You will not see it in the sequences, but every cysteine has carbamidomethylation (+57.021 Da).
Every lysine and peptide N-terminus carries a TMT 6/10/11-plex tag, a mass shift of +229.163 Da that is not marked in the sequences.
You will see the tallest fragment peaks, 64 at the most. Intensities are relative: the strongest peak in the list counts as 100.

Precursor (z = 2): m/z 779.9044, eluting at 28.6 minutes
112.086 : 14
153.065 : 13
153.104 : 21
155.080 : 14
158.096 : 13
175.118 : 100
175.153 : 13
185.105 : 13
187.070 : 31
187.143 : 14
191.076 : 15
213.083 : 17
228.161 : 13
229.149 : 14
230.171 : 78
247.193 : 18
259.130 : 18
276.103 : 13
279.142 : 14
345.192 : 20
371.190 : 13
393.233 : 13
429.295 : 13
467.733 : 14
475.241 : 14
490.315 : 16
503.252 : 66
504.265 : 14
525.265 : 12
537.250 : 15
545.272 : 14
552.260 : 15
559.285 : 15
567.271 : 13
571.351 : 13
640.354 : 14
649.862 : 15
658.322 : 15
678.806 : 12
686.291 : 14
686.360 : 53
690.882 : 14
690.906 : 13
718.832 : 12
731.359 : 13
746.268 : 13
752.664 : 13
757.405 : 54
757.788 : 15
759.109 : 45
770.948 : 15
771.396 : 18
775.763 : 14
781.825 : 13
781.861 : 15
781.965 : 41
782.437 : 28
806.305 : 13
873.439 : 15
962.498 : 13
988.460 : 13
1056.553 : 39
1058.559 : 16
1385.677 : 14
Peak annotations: y1 (175.118), intact tag (230.171), y4 (503.252), b5 (757.405), b4 (686.360), b8 (1056.553), precursor-NH3^2 (771.396), y8 (873.439), imm(R-NH3) (112.086), int. DAIA (371.190), b3 (571.351), y9 (988.460)
Leading candidate: NVQDAIADAEQR
Conf.: fairly high
Mods: only the fixed ones
Molecular formula: C61[13C]4H108N19[15N]O24
Theoretical neutral mass: 1557.7950 Da
Measured neutral mass: 1557.794 Da
Order not fixed by the main ion series: N1-Q3, I6-D8, A9-Q11

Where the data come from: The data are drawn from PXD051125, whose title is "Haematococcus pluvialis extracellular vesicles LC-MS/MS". Conditions of this sample: organism: Haematococcus pluvialis; material: extracellular vesicles from culture medium; treatment: high light (350 µmol/m2/s) and sodium acetate (45 mM) stress; extract: exosome protein extraction kit, tryptic peptides; method: TMT labelling, HPLC fractionation, LC-MS/MS. The enzyme used for digestion was trypsin.